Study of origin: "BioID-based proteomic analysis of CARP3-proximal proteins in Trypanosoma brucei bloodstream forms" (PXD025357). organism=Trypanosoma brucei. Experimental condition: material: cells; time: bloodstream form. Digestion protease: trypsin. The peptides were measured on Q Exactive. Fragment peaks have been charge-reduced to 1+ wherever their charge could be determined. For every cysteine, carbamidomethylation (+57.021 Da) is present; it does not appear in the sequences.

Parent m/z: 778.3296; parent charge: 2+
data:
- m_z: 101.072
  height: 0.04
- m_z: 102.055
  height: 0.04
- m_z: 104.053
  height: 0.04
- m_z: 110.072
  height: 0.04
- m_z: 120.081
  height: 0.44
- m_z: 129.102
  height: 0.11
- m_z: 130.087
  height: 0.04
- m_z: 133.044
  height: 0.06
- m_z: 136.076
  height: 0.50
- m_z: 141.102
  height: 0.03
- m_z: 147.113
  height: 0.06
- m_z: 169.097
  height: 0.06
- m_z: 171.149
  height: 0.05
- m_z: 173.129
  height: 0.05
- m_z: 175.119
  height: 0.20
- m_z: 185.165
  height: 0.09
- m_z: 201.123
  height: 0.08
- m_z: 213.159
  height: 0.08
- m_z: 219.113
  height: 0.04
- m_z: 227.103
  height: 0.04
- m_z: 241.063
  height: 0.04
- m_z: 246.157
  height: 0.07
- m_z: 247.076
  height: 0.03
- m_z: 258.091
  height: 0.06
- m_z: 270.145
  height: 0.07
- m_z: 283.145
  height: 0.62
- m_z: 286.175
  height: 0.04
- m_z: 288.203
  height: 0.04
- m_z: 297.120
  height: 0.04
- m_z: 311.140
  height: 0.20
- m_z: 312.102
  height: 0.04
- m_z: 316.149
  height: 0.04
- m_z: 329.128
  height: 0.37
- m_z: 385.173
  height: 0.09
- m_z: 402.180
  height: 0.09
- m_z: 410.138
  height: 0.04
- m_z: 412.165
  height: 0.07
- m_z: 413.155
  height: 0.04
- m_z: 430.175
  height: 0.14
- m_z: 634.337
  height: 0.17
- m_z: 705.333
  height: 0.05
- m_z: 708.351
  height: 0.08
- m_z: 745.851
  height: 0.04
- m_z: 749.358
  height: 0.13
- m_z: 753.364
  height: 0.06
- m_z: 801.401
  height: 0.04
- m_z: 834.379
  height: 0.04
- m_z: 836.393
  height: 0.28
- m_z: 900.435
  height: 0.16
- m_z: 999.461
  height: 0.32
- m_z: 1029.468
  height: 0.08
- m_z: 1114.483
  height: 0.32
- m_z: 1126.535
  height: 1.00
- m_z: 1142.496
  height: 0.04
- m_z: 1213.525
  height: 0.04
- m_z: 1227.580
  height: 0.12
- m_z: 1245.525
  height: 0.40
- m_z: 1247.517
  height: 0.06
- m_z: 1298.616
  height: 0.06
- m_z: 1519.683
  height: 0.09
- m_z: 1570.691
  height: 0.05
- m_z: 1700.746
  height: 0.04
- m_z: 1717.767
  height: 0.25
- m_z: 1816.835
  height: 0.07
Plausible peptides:
1) FYMDYSDSCVLR (prob. 99%)
PTMs: only the fixed ones
Calculated monoisotopic mass: 1554.6483 Da
Matched intensity: 48%
Backbone bonds with an ion: 8 of 11
Order not fixed by the main ion series: F1-Y2, S8-V10
Labelled peaks: 104.053 -> Imm-M; 120.081 -> Imm-F; 133.044 -> Imm-C(cam); 136.076 -> Imm-Y; 175.119 -> y1+; 185.165 -> internal VL-CO; 213.159 -> internal VL; 247.076 -> internal MD; 283.145 -> a2+; 288.203 -> y2+; 311.140 -> b2+; 410.138 -> internal YMD; 634.337 -> y5+; 749.358 -> y6+; 836.393 -> y7+; 999.461 -> y8+; 1114.483 -> y9+; 1245.525 -> y10+